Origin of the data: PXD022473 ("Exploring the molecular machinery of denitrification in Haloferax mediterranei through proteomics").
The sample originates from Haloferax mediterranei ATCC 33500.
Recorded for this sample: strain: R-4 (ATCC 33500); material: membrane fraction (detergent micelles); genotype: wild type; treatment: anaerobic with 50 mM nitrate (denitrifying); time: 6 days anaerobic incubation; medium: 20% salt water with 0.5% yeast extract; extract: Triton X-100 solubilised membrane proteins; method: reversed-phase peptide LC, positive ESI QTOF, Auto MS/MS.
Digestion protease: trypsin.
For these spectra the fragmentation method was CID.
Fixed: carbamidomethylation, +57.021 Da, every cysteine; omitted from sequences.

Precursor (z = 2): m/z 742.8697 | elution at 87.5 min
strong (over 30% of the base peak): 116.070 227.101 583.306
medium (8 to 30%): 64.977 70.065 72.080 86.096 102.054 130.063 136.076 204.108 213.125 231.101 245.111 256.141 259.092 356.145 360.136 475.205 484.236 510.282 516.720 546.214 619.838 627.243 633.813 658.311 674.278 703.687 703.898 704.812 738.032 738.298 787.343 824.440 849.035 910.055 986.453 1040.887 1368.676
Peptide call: VSPEAVLQWTEEP (high, 99%)
Formula: C67H101N15O23 | Calculated monoisotopic mass: 1483.7195 Da | Precursor error: +3.6 ppm | Backbone bonds with an ion: 6 of 12 | Protein: Extracellular solute-binding protein (rbsB-2, I3R826) | Peptide ends: one end was not made by the enzyme | Order not shown by the fragments: V1-A5, L7-Q8, T10-E11
Explained peaks: imm. P 70.065, imm. V 72.080, imm. L/I 86.096, imm. E 102.054, y1 116.070, y2-H2O 227.101, y2 245.111, internal EE 259.092, y3-H2O 356.145, internal TEE 360.136, y4 475.205, b5 484.236, internal WTEE 546.214, b6 583.306, b8 824.440